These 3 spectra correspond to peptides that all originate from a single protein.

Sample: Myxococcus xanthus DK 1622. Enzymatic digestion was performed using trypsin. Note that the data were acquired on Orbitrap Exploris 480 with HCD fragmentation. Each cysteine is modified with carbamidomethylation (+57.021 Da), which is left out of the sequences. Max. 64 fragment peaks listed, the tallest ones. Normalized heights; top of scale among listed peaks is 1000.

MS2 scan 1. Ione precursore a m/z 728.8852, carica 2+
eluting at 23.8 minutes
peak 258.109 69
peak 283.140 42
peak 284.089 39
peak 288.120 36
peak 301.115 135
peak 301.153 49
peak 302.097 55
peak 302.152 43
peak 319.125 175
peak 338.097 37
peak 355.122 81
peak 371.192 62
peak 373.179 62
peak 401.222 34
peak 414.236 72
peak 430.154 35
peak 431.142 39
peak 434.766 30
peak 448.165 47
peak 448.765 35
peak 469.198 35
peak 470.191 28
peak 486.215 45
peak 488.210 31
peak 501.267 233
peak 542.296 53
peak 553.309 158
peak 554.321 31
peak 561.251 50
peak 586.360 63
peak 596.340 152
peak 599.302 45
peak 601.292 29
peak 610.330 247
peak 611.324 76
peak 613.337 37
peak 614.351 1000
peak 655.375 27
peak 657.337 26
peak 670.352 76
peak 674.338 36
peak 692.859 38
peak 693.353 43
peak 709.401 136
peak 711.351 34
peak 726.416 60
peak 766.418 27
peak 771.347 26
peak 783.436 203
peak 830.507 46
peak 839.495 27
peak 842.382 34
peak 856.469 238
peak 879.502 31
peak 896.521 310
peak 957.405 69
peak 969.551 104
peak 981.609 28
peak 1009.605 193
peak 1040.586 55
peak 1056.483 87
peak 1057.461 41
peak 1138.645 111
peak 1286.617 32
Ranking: {"GIDKQGALLLEQDG": "99%"}
Assigned peaks: 896.52: b9, 783.44: b8, 1009.61: b10, 319.13: y3, 301.12: y3-H2O, 1138.65: b11, 670.35: b7, 414.24: b4, 371.19: internal-LEQ, 302.10: y3-NH3, 542.30: b5, 561.25: y5, 448.17: y4, 431.14: y4-NH3, 674.34: y6, 448.77: b9^2, 430.15: y4-H2O, 879.50: b9-NH3, 981.61: a10, 766.42: b8-NH3

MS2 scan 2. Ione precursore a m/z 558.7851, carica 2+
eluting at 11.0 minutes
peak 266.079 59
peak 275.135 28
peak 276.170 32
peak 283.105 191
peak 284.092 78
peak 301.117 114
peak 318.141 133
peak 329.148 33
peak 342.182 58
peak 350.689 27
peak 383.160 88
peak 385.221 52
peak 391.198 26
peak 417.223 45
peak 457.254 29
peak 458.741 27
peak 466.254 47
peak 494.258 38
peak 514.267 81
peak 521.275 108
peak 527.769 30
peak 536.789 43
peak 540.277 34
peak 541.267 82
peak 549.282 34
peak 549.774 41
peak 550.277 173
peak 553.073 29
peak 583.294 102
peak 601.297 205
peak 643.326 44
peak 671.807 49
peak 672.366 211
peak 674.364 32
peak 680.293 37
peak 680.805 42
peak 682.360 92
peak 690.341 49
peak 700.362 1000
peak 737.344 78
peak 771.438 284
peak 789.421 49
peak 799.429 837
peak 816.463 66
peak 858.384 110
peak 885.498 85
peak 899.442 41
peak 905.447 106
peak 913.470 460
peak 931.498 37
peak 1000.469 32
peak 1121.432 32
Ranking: {"RVEESVVNQG": "99%"}
Assigned peaks: 700.36: b6, 799.43: b7, 913.47: b8, 771.44: a7, 672.37: a6, 601.30: b5, 550.28: prec-NH3^2, 318.14: y3, 301.12: y3-NH3, 521.28: b9^2, 583.29: b5-H2O, 682.36: b6-H2O, 514.27: b4, 385.22: b3, 549.77: prec-H2O^2, 350.69: b6^2

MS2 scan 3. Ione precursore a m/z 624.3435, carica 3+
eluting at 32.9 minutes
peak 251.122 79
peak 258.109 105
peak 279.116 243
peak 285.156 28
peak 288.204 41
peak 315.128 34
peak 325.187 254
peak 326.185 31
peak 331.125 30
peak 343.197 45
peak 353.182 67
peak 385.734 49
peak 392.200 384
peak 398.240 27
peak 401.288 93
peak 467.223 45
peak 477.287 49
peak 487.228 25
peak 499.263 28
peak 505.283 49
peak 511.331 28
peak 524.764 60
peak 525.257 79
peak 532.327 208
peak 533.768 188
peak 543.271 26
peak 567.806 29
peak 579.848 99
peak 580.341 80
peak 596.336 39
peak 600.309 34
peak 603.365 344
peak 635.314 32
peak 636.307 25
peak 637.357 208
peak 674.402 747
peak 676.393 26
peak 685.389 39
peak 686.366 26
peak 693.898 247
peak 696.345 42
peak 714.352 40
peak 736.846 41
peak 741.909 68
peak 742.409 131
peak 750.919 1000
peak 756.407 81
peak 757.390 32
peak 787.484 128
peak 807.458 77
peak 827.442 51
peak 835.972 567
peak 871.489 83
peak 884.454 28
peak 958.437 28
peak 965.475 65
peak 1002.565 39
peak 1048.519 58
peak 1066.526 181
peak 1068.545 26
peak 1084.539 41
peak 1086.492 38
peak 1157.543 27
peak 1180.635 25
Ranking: {"EAGINLDRNTLAAMLIR": "99%"}
Assigned peaks: 750.92: y13^2, 674.40: y6, 835.97: y15^2, 603.37: y5, 693.90: y12^2, 637.36: y11^2, 532.33: y4, 533.77: b10-H2O^2, 1066.53: b10-H2O, 742.41: y13-NH3^2, 787.48: y7, 258.11: b3, 579.85: y10^2, 401.29: y3, 871.49: y16^2, 807.46: y14^2, 741.91: y13-H2O^2, 353.18: b4-H2O, 965.48: b9-H2O, 385.73: y7-NH3^2, 467.22: b5-H2O, 288.20: y2, 1084.54: b10, 685.39: y12-NH3^2, 1002.57: y9, 285.16: internal-GIN, 499.26: internal-NLDR, 398.24: internal-GINL, 487.23: internal-DRNT

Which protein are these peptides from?
Bifunctional ligase/repressor BirA (birA, P06709, Escherichia coli).

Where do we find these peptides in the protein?
RVEESVVNQG (213-222), EAGINLDRNTLAAMLIR (228-244), GIDKQGALLLEQDG (291-304).

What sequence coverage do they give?
Residues covered: 41; residues in the protein: 321; coverage: 13%.